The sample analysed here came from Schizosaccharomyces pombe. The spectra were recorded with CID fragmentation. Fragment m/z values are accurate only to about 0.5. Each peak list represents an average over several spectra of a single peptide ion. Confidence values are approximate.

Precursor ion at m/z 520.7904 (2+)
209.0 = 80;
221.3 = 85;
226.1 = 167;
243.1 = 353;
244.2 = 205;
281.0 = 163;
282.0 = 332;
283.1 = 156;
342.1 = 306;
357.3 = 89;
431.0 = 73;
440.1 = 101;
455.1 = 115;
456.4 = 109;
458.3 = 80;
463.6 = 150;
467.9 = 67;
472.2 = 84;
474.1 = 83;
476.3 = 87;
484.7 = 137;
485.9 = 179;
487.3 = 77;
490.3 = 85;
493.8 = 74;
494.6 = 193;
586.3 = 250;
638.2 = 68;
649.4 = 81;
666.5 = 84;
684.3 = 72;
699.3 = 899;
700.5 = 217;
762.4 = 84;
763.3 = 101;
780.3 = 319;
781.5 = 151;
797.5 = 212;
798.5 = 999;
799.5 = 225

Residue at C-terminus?
Lysine, written K.

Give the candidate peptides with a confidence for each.
NQVLNDLPK [99%]

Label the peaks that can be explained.
226.1  b2-NH3 or y2-H2O
243.1  b2
342.1  b3
357.3  y3
472.2  y4
586.3  y5
684.3  b6
699.3  y6
797.5  b7
798.5  y7
799.5  y7 isotope

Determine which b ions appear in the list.
b2, b3, b6 and b7.

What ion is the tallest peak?
That peak, m/z 798.5, is y7: the last 7 residues (VLNDLPK), charge 1+.